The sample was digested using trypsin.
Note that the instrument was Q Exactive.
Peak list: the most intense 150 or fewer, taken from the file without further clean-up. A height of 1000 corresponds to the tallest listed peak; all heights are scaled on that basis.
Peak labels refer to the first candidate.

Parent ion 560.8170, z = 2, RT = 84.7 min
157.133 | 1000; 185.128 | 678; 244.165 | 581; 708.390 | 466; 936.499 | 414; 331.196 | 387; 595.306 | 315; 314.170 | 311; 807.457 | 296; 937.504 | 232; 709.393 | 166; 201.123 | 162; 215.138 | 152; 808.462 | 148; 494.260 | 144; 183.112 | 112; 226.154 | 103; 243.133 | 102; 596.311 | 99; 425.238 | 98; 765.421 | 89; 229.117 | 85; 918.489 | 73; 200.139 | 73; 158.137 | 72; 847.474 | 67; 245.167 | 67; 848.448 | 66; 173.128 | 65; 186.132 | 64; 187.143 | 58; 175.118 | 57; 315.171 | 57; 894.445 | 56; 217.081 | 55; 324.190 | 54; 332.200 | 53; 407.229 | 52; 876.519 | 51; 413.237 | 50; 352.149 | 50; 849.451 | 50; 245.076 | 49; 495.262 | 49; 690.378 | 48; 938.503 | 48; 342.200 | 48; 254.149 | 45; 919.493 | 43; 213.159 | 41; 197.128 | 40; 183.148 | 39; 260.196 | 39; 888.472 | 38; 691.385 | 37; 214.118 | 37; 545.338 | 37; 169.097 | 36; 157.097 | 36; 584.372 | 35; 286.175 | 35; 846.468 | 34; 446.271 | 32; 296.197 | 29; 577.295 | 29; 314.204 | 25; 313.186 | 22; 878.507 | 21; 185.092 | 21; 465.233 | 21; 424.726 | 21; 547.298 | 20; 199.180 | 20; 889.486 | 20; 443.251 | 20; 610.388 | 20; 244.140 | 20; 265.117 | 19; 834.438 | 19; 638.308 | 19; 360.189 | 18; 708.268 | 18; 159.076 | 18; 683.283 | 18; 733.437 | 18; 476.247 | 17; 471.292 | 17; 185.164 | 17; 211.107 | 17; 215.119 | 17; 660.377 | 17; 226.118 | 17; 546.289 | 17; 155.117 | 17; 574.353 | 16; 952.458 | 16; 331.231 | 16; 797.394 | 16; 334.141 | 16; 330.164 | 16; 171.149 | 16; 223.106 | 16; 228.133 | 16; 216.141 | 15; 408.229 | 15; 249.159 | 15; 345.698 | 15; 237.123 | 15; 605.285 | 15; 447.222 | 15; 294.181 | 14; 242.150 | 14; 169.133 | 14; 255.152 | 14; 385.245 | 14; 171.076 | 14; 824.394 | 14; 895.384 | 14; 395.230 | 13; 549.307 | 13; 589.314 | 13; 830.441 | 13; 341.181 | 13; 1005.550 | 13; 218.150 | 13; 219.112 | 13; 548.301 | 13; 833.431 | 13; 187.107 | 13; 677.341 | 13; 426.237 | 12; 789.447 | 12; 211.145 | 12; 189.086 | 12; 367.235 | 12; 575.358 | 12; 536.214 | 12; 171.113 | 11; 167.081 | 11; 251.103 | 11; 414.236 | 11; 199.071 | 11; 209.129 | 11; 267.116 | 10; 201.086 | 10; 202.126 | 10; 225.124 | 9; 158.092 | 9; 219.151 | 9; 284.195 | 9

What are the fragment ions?
| m/z | ion |
|---|---|
| 157.097 | int SP-28 |
| 157.133 | a2 |
| 158.137 | a2 M+1 |
| 167.081 | int SP-18 |
| 185.092 | int SP |
| 185.128 | b2 |
| 185.164 | int VL-28 |
| 186.132 | b2 M+1 |
| 187.143 | int LT-28 |
| 197.128 | int LT-18 |
| 201.123 | int EV-28 |
| 202.126 | int EV-28 M+1 |
| 211.107 | int EV-18 |
| 213.159 | int VL |
| 215.138 | int LT |
| 216.141 | int LT M+1 |
| 223.106 | int YS-28 |
| 225.124 | int LE-18 |
| 226.154 | y2-18 |
| 229.117 | int EV |
| 237.123 | int TY-28 |
| 243.133 | int LE |
| 244.165 | y2 |
| 245.167 | y2 M+1 |
| 251.103 | int YS |
| 265.117 | int TY |
| 286.175 | a3 |
| 296.197 | int VLT-18 |
| 313.186 | y3-18 |
| 314.170 | b3 |
| 314.204 | int VLT |
| 315.171 | b3 M+1 |
| 324.190 | int LEV-18 |
| 331.196 | y3 |
| 332.200 | y3 M+1 |
| 334.141 | int TYS-18 |
| 342.200 | int LEV |
| 352.149 | int TYS |
| 385.245 | a4 |
| 395.230 | b4-18 |
| 413.237 | b4 |
| 414.236 | b4 M+1 |
| 443.251 | int EVLT |
| 465.233 | int LTYS |
| 476.247 | y4-18 |
| 494.260 | y4 |
| 495.262 | y4 M+1 |
| 577.295 | y5-18 |
| 595.306 | y5 |
| 596.311 | y5 M+1 |
| 690.378 | y6-18 |
| 691.385 | y6-18 M+1 |
| 708.390 | y6 |
| 709.393 | y6 M+1 |
| 789.447 | y7-18 |
| 807.457 | y7 |
| 808.462 | y7 M+1 |
| 918.489 | y8-18 |
| 919.493 | y8-18 M+1 |
| 936.499 | y8 |
| 937.504 | y8 M+1 |
| 938.503 | y8 M+2 |

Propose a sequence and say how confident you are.
ALEVLTYSPK [confident]

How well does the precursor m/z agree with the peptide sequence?
+1.7 ppm, based on a calculated m/z of 560.8161.

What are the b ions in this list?
b2, b3 and b4.

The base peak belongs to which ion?
That peak, m/z 157.133, is a2: the first 2 residues (AL), charge 1+, minus CO.